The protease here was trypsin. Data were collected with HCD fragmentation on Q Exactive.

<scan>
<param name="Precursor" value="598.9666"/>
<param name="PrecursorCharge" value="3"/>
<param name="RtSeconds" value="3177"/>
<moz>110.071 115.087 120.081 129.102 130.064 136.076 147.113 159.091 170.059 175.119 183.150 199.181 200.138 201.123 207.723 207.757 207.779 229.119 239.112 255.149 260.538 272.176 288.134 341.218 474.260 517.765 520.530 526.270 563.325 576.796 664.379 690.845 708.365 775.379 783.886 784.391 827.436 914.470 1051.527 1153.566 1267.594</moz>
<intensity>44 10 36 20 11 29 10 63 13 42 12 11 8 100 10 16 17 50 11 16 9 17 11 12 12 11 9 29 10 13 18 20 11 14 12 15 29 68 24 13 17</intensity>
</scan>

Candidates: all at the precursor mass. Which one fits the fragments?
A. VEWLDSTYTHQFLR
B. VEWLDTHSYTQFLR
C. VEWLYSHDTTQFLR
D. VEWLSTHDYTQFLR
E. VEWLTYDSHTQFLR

B
Matching the b and y ions to the spectrum gives 7 for A, 12 for B, 7 for C, 8 for D and 7 for E.

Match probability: 99%
Marked peaks: 175.119 is y1 +R, 563.325 is y4 +QFL, 664.379 is y5 +T, 827.436 is y6 +Y, 914.470 is y7 +S, 1051.527 is y8 +H, 526.270 is y8(2+), 576.796 is y9(2+) +T, 1267.594 is y10 +D, 690.845 is y11(2+) +L, 783.886 is y12(2+) +W, 229.119 is b2 +VE, 517.765 is y8-NH3(2+), 775.379 is y12-NH3(2+), 201.123 is a2, 239.112 is internal-TH, 110.071 is immonium H, 120.081 is immonium F, 136.076 is immonium Y, 159.091 is immonium W, 784.391 is y12(2+)+i